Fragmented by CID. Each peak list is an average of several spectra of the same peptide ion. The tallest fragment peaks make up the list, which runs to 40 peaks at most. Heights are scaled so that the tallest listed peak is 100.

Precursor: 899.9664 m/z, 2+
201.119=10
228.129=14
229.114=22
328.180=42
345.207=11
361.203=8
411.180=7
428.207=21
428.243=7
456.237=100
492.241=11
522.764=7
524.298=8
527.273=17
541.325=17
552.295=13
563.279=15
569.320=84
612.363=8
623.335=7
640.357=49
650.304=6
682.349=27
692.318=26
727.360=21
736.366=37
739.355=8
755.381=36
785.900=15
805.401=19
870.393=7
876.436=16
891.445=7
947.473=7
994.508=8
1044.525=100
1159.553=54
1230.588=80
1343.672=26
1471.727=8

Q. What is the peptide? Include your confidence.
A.
* DLVQIADPAAIEAMVDK [very strong, 99%]

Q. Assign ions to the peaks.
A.
361.203 → y3
492.241 → y4
563.279 → y5
692.318 → y6
805.401 → y7
876.436 → y8
947.473 → y9
1044.525 → y10
522.764 → y10^2
1159.553 → y11
1230.588 → y12
1343.672 → y13
1471.727 → y14
736.366 → y14^2
785.900 → y15^2
229.114 → b2
328.180 → b3
456.237 → b4
569.320 → b5
640.357 → b6
755.381 → b7
994.508 → b10
727.360 → y14-18^2
552.295 → b5-17
623.335 → b6-17
201.119 → a2
428.243 → a4
541.325 → a5
612.363 → a6
891.445 → precursor-17^2
228.129 → int. VQ
428.207 → int. QIAD